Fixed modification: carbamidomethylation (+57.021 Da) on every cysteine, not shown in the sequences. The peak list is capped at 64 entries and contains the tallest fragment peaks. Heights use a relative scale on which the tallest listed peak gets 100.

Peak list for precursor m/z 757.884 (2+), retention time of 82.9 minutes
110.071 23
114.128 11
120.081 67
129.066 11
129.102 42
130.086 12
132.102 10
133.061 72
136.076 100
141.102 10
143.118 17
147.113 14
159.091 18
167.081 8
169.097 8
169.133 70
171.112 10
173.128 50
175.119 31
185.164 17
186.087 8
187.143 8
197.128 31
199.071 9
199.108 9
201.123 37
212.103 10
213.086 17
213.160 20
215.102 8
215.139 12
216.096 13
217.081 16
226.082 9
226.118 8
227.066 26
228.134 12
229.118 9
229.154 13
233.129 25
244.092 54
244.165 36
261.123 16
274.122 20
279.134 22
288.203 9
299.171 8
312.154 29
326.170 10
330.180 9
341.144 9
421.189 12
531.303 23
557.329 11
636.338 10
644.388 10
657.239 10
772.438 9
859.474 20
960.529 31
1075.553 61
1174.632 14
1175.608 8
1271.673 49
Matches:
* DQPVDTSQIGWIR (99%)
Share of listed intensity explained: 31%
Protein match: 5-oxoprolinase (oplah, E7F6Z6)
Residues: 66-78
Matched peaks:
159.091,immonium W
175.119,y1
216.096,a2
226.082,b2-H2O
227.066,b2-NH3
244.092,b2
288.203,y2
299.171,internal-QIG
312.154,internal-PVD
341.144,b3
531.303,y4
636.338,y11++
644.388,y5
772.438,y6
859.474,y7
960.529,y8
1075.553,y9
1174.632,y10
1271.673,y11

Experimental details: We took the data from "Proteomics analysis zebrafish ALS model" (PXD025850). Taxon: Danio rerio. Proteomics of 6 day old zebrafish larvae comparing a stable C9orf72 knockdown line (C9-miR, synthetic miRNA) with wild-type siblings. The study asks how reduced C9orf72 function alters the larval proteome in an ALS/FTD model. The protein sample was treated with trypsin for digestion. The spectra were recorded on Q Exactive.